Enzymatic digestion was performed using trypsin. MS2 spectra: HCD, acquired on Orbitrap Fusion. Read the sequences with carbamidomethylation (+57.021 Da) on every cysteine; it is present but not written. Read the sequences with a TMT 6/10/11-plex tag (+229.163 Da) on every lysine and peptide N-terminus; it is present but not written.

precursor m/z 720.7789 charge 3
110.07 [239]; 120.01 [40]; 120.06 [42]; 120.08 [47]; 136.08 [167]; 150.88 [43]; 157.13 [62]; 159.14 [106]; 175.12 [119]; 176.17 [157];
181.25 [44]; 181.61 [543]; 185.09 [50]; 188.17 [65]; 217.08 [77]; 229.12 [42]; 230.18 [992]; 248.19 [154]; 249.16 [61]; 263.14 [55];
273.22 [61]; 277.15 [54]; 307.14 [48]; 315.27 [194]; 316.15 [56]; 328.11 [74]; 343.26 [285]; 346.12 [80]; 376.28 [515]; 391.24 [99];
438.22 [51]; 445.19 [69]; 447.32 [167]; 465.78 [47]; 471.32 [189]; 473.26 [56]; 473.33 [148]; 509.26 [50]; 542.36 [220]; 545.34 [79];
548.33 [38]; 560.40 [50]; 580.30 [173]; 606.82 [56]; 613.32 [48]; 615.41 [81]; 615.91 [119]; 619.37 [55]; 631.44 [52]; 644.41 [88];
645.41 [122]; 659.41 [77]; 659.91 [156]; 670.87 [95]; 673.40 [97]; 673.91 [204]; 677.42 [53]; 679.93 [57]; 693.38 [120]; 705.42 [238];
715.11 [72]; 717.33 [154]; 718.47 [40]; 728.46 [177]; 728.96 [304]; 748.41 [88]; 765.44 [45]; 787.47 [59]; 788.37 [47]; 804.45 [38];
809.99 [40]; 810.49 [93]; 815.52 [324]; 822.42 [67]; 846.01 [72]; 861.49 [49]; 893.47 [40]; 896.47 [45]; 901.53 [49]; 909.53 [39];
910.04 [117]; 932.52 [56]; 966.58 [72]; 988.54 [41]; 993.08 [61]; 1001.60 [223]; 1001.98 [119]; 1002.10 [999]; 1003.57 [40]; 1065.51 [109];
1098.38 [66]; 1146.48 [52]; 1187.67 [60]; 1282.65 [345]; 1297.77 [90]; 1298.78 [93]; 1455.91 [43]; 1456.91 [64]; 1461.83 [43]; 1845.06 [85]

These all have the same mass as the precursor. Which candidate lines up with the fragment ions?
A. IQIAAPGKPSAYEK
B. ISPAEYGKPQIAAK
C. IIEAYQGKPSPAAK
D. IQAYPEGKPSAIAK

Which one? D, IQAYPEGKPSAIAK. b and y ions that find a matching peak: 4 for A, 6 for B, 5 for C and 19 for D.

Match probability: 99%
Interpreted peaks: 376.28 = y1, 447.32 = y2, 560.40 = y3, 631.44 = y4, 718.47 = y5, 815.52 = y6, 615.41 = y8++, 679.93 = y9++, 1455.91 = y10, 728.46 = y10++, 809.99 = y11++, 909.53 = y13++, 343.26 = b1, 471.32 = b2, 542.36 = b3, 705.42 = b4, 988.54 = b7, 673.40 = b8++, 765.44 = b10++, 315.27 = a1, 677.42 = a4, 715.11 = p-NH3+++, 136.08 = immonium Y, 615.91 = y8++ 13C, 728.96 = y10++ 13C, 1456.91 = y10 13C